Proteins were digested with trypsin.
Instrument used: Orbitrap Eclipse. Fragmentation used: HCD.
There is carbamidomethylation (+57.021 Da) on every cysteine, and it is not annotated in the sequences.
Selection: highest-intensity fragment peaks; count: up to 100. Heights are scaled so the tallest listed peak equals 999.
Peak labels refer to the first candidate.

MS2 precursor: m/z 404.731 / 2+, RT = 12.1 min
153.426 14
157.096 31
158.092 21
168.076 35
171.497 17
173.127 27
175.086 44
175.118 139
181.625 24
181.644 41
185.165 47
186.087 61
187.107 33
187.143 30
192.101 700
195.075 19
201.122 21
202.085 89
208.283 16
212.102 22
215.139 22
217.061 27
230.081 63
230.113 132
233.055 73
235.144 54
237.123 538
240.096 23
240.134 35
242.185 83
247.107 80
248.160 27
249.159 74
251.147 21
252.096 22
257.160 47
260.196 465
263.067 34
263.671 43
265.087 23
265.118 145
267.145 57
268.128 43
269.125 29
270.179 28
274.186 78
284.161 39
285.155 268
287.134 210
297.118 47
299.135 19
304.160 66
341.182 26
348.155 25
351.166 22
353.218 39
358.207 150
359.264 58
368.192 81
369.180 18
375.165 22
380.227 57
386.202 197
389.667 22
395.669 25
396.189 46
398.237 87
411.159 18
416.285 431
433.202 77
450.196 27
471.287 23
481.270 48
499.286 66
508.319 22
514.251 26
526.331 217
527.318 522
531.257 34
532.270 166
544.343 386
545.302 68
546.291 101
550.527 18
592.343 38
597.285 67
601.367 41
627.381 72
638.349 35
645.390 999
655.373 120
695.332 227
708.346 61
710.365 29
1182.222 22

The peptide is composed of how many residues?
Its length is 7 residues.

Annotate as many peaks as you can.
y2 260.196, y3 359.264, y4 416.285, y5 544.343, y6 645.390, b2 265.118, b4 450.196, y2-H2O 242.185, y5-NH3 527.318, y6-H2O 627.381, b2-H2O 247.107, b3-H2O 375.165, b5-H2O 531.257, a2 237.123, internal GV 157.096, internal QG-CO 158.092, internal QG 186.087, internal TQ-H2O 212.102, internal TQ 230.113, internal TQG-H2O 269.125, internal GVL 270.179, internal QGV 285.155, internal TQG 287.134, internal TQGV 386.202, internal QGVL 398.237

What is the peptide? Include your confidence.
1. YTQGVLK - almost certain

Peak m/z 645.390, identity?
m/z 645.390 is y6: the last 6 residues (TQGVLK), charge 1+.

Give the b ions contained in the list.
b2 and b4.

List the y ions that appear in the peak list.
y2, y3, y4, y5 and y6.

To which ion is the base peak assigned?
m/z 645.390 is identified as y6, representing the last 6 residues (TQGVLK), charge 1+.